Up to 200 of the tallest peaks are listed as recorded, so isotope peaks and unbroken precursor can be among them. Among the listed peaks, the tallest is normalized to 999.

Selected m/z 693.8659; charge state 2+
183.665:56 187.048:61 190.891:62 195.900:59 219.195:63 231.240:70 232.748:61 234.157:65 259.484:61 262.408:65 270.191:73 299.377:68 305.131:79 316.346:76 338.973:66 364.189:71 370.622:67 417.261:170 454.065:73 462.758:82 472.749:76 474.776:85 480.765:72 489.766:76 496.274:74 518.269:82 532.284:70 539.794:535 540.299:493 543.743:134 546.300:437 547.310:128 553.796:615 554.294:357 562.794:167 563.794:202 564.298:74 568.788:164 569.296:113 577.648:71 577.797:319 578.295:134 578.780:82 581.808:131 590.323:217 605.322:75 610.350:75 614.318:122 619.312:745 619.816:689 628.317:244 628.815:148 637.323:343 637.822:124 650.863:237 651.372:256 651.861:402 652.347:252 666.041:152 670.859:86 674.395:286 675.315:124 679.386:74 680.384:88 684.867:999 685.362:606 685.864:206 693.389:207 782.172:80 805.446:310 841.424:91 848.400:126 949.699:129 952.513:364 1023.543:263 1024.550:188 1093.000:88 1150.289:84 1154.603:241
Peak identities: 270.191 b2, 364.189 y3, 417.261 b3, 546.300 b4, 568.788 b9-18^2+, 577.797 b9^2+, 578.295 b9^2+ isotope, 619.312 b10-18^2+, 619.816 b10-18^2+ isotope, 628.317 b10^2+, 628.815 b10^2+ isotope, 674.395 b5, 684.867 p-18^2+, 685.362 p-18^2+ isotope, 685.864 p-18^2+ 2nd isotope, 805.446 b6, 841.424 y7, 952.513 b7, 1023.543 b8, 1024.550 b8 isotope, 1154.603 b9
Ranked matches:
1. RIFEKMFAMTL (0.99)
Modifications: none
Error: -1.9 ppm
Backbone bonds with an ion: 9 of 10
Species: Homo sapiens
Measured neutral mass: 1385.717 Da
Order taken from the database: R1-I2

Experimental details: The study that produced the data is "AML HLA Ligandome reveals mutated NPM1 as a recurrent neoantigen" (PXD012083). Sample: Homo sapiens. The sample: material: peripheral blood mononuclear cells; clinical group: acute myeloid leukemia; extract: HLA-bound peptides (immunoprecipitation). A protease was not used on the sample before the peptides were measured. The experiment used CID for fragmentation.